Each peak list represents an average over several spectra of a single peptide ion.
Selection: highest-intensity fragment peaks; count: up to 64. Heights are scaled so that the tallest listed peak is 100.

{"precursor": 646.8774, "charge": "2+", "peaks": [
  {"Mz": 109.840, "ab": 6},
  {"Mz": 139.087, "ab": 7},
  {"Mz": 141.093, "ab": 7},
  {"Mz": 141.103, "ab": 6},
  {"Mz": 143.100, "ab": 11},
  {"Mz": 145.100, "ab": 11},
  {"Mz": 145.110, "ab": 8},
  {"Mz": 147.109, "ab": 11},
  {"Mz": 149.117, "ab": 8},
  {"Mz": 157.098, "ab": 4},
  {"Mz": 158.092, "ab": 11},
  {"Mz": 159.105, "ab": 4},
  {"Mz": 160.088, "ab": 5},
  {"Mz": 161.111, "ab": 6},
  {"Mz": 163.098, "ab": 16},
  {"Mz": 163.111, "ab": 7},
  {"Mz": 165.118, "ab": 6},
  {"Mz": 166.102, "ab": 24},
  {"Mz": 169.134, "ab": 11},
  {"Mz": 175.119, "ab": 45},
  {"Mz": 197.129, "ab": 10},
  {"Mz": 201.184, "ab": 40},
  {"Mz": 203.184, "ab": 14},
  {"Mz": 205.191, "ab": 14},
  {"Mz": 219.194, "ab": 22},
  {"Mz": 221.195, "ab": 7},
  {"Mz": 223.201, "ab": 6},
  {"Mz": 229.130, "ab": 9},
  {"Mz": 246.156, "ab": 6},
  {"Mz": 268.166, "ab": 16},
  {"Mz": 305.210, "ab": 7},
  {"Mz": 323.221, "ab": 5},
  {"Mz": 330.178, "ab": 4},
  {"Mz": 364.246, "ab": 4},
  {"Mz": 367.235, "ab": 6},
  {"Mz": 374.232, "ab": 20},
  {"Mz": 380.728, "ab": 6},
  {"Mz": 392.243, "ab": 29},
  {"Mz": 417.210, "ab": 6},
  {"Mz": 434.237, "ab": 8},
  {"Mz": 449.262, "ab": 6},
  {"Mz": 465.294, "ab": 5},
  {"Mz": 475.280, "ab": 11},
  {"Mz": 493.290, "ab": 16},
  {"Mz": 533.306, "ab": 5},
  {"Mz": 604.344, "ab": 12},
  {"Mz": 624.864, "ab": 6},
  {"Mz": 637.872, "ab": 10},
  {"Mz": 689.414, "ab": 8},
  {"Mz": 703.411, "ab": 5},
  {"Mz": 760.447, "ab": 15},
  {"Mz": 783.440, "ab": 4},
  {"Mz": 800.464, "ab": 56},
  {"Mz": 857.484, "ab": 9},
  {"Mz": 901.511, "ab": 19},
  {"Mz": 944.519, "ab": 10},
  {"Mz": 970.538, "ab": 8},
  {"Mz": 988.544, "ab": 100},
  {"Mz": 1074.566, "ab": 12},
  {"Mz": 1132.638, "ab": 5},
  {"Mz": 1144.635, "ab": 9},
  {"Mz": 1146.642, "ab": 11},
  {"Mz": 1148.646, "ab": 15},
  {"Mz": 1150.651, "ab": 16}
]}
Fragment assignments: 175.119 y1 +R; 246.156 y2 +A; 434.237 y4 +ST; 533.306 y5 +V; 604.344 y6 +A; 703.411 y7 +V; 800.464 y8 +P; 901.511 y9 +T; 392.243 b1 +[+304.2054]-S; 493.290 b2 +T; 689.414 b4 +PV; 760.447 b5 +A; 158.092 y1-NH3; 229.130 y2-NH3; 330.178 y3-NH3; 417.210 y4-NH3; 783.440 y8-NH3; 475.280 b2-H2O; 364.246 a1; 465.294 a2; 637.872 p-H2O^2; 268.166 int PVA; 367.235 int PVAV; 305.210 whole tag
ID: [+304.2054]-STPVAVSTAR
Chance of being right: 0.99
Theoretical neutral mass: 1291.7403 Da
Backbone bonds with an ion: 8 of 9
Protein's organism: Escherichia coli

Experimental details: organism=Escherichia coli. Fragmentation method: HCD.